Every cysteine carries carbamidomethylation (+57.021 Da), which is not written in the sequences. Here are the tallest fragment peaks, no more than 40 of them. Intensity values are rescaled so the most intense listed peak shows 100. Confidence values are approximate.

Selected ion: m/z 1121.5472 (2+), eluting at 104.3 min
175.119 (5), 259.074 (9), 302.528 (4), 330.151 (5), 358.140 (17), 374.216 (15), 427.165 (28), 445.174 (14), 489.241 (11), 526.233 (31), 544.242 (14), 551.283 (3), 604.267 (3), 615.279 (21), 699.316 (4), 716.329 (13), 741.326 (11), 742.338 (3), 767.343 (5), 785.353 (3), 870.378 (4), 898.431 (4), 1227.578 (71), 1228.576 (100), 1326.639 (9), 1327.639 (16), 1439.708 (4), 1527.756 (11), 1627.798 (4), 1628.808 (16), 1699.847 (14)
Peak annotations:
- y1, 175.119
- b2, 259.074
- a3, 330.151
- b3, 358.140
- y3, 374.216
- b4-H2O, 427.165
- b4, 445.174
- y4, 489.241
- b5-H2O, 526.233
- b5, 544.242
- b6-CH4SO, 551.283
- y5, 604.267
- b6, 615.279
- b7, 716.329
- y6, 741.326
- b8-H2O, 785.353
- y7, 870.378
- b9-H2O, 898.431
- y10, 1227.578
- y10 M+1, 1228.576
- y11, 1326.639
- y12, 1439.708
- y14, 1627.798
Best hit: (pyro)-QM(ox)VSVATSLVPFLEHDDAQR
Certainty: 99%
Next best: n/a
Modifications: cyclisation to pyroglutamate on the N-terminus and oxidation on M2
Chemical formula: C97H152N26O33S
Backbone bonds with an ion: 15 of 19
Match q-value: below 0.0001
Observed mass: 2241.080 Da
Residues whose order the peaks leave open: Q1-M2, P11-L13, A18-Q19

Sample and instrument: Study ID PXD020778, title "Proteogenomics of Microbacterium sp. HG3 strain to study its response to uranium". Sample origin: Microbacterium sp. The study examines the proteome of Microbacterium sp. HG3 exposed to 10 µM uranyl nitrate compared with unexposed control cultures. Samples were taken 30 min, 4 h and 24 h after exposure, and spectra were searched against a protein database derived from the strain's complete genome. Sample details: strain: HG3. The sample was digested using trypsin. Instrument used: Q Exactive HF.